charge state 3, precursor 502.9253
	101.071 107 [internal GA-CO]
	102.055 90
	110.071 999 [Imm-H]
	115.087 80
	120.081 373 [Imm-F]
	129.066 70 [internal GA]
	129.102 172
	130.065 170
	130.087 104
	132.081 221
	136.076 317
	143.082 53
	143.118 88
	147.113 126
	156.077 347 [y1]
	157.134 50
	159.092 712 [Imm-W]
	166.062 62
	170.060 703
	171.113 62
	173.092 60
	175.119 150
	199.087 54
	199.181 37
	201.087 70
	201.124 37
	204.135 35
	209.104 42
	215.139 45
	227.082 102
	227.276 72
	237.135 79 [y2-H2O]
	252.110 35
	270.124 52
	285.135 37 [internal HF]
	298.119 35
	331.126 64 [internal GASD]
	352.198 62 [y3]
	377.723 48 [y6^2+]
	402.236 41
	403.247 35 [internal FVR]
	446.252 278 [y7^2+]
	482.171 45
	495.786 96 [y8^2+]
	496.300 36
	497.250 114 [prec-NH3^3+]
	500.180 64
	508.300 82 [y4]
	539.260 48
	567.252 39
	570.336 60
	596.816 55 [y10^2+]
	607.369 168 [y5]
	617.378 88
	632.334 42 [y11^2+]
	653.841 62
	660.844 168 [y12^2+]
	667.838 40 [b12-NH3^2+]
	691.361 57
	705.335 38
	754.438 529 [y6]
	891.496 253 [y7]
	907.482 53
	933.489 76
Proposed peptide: WGASDVHFVRPVH (prob. 99%)
Monoisotopic mass: 1505.7528 Da | Precursor error: +0.9 ppm | Cleavages seen: 10 of 12 | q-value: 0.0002 | Neutral mass: 1505.754 Da | Termini: one end was not made by the enzyme | Order not fixed by the main ion series: S4-D5, P11-V12

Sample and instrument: Digestion was done with trypsin. Which fragmentation method? HCD.